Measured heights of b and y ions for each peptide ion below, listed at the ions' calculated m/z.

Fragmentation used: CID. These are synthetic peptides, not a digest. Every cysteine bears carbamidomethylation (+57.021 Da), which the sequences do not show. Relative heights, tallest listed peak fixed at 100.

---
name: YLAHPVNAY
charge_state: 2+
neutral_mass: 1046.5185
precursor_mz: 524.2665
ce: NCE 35
mz: [182.081, 243.129, 253.118, 277.155, 341.190, 348.192, 367.161, 386.193, 398.211, 433.730, 442.735, 466.230, 485.251, 563.282, 582.303, 681.372, 700.341, 771.378, 795.415, 866.452, 884.462]
ab: [43, 1, 14, 11, 1, 4, 7, 1, 6, 60, 3, 1, 17, 15, 1, 17, 6, 33, 27, 100, 3]
ion: ["y1", "b4^2+", "y2", "b2", "b6^2+", "b3", "y3", "y7^2+", "b7^2+", "b8^2+", "y8^2+", "y4", "b4", "y5", "b5", "b6", "y6", "y7", "b7", "b8", "y8"]

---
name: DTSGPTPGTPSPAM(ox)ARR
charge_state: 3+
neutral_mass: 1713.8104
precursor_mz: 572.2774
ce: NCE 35
mz: [175.119, 217.082, 275.150, 304.114, 331.220, 359.195, 361.135, 402.257, 402.711, 451.237, 458.188, 501.761, 530.272, 559.236, 578.798, 620.330, 629.322, 677.848, 706.359, 713.310, 717.382, 749.875, 770.857, 800.399, 804.414, 814.358, 901.467, 911.411, 998.443, 1002.515, 1095.495, 1257.637, 1313.568, 1384.605, 1411.711]
ab: [1, 6, 1, 1, 1, 1, 6, 1, 1, 6, 1, 3, 5, 11, 27, 1, 9, 100, 64, 1, 1, 48, 1, 1, 1, 1, 1, 1, 1, 1, 1, 1, 1, 1, 1]
ion: ["y1", "b2", "y4^2+", "b3", "y2", "y6^2+", "b4", "y3", "y7^2+", "y8^2+", "b5", "y9^2+", "y10^2+", "b6", "y11^2+", "y5", "y12^2+", "y13^2+", "y14^2+", "b8", "y6", "y15^2+", "b16^2+", "y16^2+", "y7", "b9", "y8", "b10", "b11", "y9", "b12", "y12", "b14", "b15", "y14"]

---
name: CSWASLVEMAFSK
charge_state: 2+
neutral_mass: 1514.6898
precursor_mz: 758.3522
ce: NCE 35
mz: [234.145, 248.070, 381.213, 406.205, 434.149, 452.250, 505.186, 506.263, 583.291, 592.218, 634.821, 678.337, 705.302, 712.333, 804.371, 811.402, 924.486, 933.413, 1011.518, 1064.454, 1082.555, 1135.491, 1268.634, 1282.559, 1355.666, 1369.592]
ab: [5, 8, 23, 5, 28, 20, 21, 7, 22, 11, 14, 5, 16, 62, 19, 69, 42, 13, 100, 12, 68, 20, 38, 10, 2, 8]
ion: ["y2", "b2", "y3", "y7^2+", "b3", "y4", "b4", "y9^2+", "y5", "b5", "y11^2+", "y12^2+", "b6", "y6", "b7", "y7", "y8", "b8", "y9", "b9", "y10", "b10", "y11", "b11", "y12", "b12"]

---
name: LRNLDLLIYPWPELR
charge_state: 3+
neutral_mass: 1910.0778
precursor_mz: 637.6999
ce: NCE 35
mz: [249.163, 257.653, 270.192, 288.203, 350.692, 363.219, 384.235, 399.219, 417.246, 419.761, 476.303, 480.751, 497.319, 514.298, 537.293, 557.835, 593.835, 606.361, 612.346, 650.377, 699.401, 700.378, 707.890, 725.430, 747.927, 797.430, 812.448, 821.454, 838.515, 868.990, 899.504, 951.599, 960.494, 1073.578, 1114.662, 1186.662, 1397.794]
ab: [1, 1, 1, 2, 1, 1, 1, 32, 1, 7, 21, 56, 1, 17, 4, 86, 1, 6, 2, 1, 8, 8, 1, 5, 1, 100, 1, 1, 15, 2, 1, 32, 21, 2, 18, 1, 1]
ion: ["b4^2+", "y4^2+", "b2", "y2", "y5^2+", "b6^2+", "b3", "y6^2+", "y3", "b7^2+", "b8^2+", "y7^2+", "b4", "y4", "y8^2+", "b9^2+", "y9^2+", "b10^2+", "b5", "y10^2+", "b11^2+", "y5", "y11^2+", "b6", "b12^2+", "y6", "b13^2+", "y13^2+", "b7", "b14^2+", "y14^2+", "b8", "y7", "y8", "b9", "y9", "b11"]